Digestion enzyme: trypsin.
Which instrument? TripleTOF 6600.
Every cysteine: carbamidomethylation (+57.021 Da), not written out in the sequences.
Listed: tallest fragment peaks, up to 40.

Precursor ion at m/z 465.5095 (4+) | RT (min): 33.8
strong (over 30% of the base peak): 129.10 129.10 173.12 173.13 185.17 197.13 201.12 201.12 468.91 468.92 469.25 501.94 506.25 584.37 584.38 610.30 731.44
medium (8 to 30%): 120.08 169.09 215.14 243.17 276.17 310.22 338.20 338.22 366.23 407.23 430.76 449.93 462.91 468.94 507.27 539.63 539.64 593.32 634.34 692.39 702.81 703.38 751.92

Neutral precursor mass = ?
1858.009 Da; that is (m/z − 1.00728) times 4.

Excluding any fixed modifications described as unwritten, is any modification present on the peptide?
Negative.

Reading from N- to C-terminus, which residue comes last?
Arginine, symbol R.

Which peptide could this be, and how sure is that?
ELLVGKDDELLKTETR
Match confidence: 0.99

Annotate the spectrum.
{"y2": 276.17, "y4": 506.25, "y5": 634.34, "y7²⁺": 430.76, "y10²⁺": 610.30, "y12³⁺": 468.91, "y13³⁺": 501.94, "y14³⁺": 539.63, "b3-H2O": 338.22, "a2": 215.14, "y12³⁺ 13C": 469.25}

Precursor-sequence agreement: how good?
From the calculated m/z, 465.5085, an error of +2.2 ppm follows.

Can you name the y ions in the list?
y2, y4, y5, y7, y10, y12, y13 and y14.

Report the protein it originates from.
NAD(P)-binding domain-containing protein (VitviT2T_012282, A0ABY9CDD6), residues 262 to 277 (shared; other genes: 1).

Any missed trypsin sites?
Cleavage was missed after K6 and K12, for a total of 2.